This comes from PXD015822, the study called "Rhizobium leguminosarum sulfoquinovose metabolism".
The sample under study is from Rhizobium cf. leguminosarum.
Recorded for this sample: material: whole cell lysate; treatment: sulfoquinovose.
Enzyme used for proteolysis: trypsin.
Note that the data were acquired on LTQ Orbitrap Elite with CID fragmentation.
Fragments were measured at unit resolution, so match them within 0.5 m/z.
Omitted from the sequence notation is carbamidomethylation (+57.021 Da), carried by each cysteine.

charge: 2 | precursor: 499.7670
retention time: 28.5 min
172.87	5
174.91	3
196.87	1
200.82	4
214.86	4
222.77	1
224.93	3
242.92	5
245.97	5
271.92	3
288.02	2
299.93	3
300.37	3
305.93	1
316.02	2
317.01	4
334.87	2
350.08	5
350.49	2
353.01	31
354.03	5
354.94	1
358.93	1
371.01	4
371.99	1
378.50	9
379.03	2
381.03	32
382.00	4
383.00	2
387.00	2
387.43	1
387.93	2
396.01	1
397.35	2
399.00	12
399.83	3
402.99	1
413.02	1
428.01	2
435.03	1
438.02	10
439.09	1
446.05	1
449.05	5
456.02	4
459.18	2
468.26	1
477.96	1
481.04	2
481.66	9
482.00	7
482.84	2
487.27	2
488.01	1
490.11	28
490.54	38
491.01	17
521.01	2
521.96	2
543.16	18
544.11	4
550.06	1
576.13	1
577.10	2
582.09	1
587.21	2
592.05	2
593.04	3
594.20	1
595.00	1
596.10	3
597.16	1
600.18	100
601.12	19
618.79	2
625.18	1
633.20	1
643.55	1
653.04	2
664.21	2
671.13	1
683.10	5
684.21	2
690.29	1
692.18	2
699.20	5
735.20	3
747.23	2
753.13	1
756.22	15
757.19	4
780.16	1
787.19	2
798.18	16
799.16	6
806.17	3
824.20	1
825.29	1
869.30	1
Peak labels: 174.91: y1 +R | 245.97: y2 +A | 317.01: y3 +A | 543.16: y5 +PE | 600.18: y6 +G | 699.20: y7 +V | 350.08: y7++ | 756.22: y8 +G | 378.50: y8++ | 242.92: b2 +EL | 399.00: b4 +GV | 456.02: b5 +G | 224.93: b2-H2O | 381.03: b4-H2O | 438.02: b5-H2O | 664.21: b7-H2O | 735.20: b8-H2O | 806.17: b9-H2O | 371.01: a4 | 490.54: precursor-H2O++ | 382.00: b4-H2O 13C | 399.83: b4 13C | 439.09: b5-H2O 13C | 544.11: y5 13C | 601.12: y6 13C | 757.19: y8 13C
Likeliest peptide: ELGVGPEAAR
ID confidence: 99%
Alternative assignments: nothing close
Mods: none; Cleavages seen: 7 of 9; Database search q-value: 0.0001; Observed mass: 997.519 Da; Stretches of unproven order: E1-L2, P6-E7